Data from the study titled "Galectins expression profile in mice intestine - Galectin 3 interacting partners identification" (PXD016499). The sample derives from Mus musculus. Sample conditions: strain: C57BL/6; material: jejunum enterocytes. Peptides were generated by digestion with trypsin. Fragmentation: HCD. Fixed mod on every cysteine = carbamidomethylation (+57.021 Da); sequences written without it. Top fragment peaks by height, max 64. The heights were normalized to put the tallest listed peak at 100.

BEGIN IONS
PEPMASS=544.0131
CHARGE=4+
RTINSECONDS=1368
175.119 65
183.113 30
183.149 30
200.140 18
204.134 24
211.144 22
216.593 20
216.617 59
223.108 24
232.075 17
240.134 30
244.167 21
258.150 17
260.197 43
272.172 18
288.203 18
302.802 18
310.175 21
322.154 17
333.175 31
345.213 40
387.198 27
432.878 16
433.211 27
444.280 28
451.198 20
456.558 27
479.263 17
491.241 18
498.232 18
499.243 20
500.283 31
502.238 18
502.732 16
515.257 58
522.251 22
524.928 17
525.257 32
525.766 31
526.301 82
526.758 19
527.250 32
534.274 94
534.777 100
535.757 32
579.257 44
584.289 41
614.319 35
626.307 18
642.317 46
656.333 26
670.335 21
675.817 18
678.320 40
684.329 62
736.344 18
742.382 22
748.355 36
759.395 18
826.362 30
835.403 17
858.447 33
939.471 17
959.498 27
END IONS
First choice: KALDEETRSHEAQVQEM(ox)R
ID confidence: 0.99
Lower-ranked matches: none close
Modifications: oxidation on M17
Formula: C87H145N29O34S
Monoisotopic mass: 2172.0229 Da
Intensity explained: 29%
Bonds covered: 9 of 17
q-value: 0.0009
Taxon: Mus musculus
Neutral mass: 2172.023 Da
Order not fixed by the main ion series: K1-A2, L3-H10
Peak labels:
- y(1), 175.119
- b(2)-NH3, 183.113
- b(2), 200.140
- y(2), 322.154
- y(3)-CH4SO, 387.198
- b(11)^3+, 432.878
- y(3), 451.198
- b(12)^3+, 456.558
- b(13)^3+, 499.243
- y(4)-CH4SO, 515.257
- y(4), 579.257
- b(10)^2+, 584.289
- b(12)-NH3^2+, 675.817
- y(5), 678.320
- b(12)^2+, 684.329
- y(6)-CH4SO, 742.382
- b(13)^2+, 748.355